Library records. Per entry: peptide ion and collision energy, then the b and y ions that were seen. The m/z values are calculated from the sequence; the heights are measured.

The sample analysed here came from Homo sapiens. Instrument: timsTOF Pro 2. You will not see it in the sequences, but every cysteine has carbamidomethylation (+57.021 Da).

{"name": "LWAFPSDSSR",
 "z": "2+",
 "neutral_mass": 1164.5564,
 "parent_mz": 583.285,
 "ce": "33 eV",
 "ions": [[300.171,21,"b2+"],[349.183,20,"y3+"],[371.208,23,"b3+"],[551.242,18,"y5+"],[648.295,58,"y6+"],[702.361,14,"b6+"],[795.363,35,"y7+"],[817.388,15,"b7+"],[866.400,100,"y8+"],[1052.480,10,"y9+"]]}

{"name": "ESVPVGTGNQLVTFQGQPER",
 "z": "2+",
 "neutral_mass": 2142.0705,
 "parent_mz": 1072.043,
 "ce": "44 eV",
 "ions": [[401.214,65,"y3+"],[529.273,49,"y4+"],[586.294,66,"y5+"],[714.353,100,"y6+"],[861.421,71,"y7+"],[962.469,60,"y8+"],[1174.621,34,"y10+"],[1181.616,94,"b12+"],[1282.664,37,"b13+"],[1473.745,15,"y13+"]]}

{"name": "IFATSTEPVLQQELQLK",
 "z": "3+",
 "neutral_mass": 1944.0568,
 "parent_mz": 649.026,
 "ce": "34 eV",
 "ions": [[388.255,68,"y3+"],[500.295,66,"y8++"],[501.340,49,"y4+"],[598.356,71,"y10++"],[621.324,75,"b6+"],[630.382,50,"y5+"],[662.877,100,"y11++"],[750.367,33,"b7+"],[758.441,26,"y6+"],[847.420,47,"b8+"],[886.499,43,"y7+"],[946.488,38,"b9+"],[999.583,35,"y8+"],[1059.572,31,"b10+"],[1098.652,31,"y9+"],[1195.704,26,"y10+"],[1324.747,17,"y11+"]]}

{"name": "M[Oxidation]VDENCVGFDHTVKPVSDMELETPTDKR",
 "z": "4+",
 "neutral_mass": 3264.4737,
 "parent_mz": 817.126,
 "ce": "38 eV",
 "ions": [[247.111,40,"b2+"],[303.214,50,"y2+"],[362.138,50,"b3+"],[418.241,46,"y3+"],[491.181,48,"b4+"],[519.289,46,"y4+"],[544.783,41,"y9++"],[605.224,39,"b5+"],[616.341,100,"y5+"],[717.389,78,"y6+"],[809.393,89,"y14++"],[846.432,8,"y7+"],[959.516,38,"y8+"],[1088.558,16,"y9+"],[1099.542,46,"y19++"],[1201.586,38,"y21++"]]}

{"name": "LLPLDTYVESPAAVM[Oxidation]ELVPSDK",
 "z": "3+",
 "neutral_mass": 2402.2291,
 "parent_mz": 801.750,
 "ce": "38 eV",
 "ions": [[446.225,67,"y4+"],[545.293,74,"y5+"],[552.339,100,"b5+"],[787.420,68,"y7+"],[794.400,71,"y15++"],[934.455,44,"y8+"],[1033.523,54,"y9+"],[1044.561,91,"b9+"],[1089.038,59,"y20++"],[1104.561,36,"y10+"],[1145.580,71,"y21++"],[1299.683,57,"b12+"]]}